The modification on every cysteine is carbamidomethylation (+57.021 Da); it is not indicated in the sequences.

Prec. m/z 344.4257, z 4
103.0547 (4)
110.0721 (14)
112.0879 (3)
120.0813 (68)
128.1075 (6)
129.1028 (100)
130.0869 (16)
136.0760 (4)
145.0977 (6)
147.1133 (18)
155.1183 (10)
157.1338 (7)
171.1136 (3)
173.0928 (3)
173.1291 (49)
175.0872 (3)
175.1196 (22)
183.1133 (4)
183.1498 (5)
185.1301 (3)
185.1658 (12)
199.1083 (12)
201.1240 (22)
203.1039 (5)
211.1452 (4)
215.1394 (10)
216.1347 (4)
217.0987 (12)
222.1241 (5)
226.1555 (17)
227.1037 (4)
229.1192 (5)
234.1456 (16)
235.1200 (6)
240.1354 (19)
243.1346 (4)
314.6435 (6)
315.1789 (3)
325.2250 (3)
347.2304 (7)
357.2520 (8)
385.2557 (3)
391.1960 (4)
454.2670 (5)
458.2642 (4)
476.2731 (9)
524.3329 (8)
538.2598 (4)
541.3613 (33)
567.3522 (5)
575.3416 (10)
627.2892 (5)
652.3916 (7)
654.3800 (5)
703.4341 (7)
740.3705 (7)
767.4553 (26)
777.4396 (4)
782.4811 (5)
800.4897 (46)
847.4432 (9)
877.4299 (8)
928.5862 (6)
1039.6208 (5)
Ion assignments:
mz,ion
175.12,y1+ +R
627.29,y5+
740.37,y6+ +L
877.43,y7+ +H
173.09,b2+ +TA
145.10,a2+
110.07,immonium H
112.09,immonium R-NH3
Sequences that fit: {"TALDPHLDEAHR": 0.85, "LEREANGEEISK": 0.05}
More than one sequence is compatible with the scan.
Calculated mass: 1373.6688 Da
Error: +3.6 ppm
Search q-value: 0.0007
Measured neutral mass: 1373.674 Da
Order not fixed by the main ion series: T1-A2, L3-P5, D8-H11

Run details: Sample conditions: material: cell pellet. The protease used was trypsin. Data were collected on Q Exactive.